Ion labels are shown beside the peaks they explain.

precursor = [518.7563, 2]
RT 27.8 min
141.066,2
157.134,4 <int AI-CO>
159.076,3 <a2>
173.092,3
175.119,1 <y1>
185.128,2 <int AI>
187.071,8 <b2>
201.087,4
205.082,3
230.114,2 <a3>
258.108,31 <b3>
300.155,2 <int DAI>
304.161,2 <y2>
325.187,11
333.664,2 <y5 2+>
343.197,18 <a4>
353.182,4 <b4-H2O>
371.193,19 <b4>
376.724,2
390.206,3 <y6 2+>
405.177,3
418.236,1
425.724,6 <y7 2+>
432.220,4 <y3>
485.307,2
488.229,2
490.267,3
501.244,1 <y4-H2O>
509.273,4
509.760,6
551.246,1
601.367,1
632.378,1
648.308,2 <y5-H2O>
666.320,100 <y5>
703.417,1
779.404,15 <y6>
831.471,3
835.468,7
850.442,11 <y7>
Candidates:
1. ADAIFSQER (prob. 0.99)
Modified residues: none; Elemental formula: C44H69N13O16; Theoretical neutral mass: 1035.4985 Da; Precursor mass error: -0.5 ppm; Explained intensity: 80%; Bond coverage: 6 of 8; Neutral mass: 1035.498 Da; Stretches of unproven order: A1-D2, F5-S6

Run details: Peptides were fragmented with HCD. No biological sample was used; the peptides were synthesised.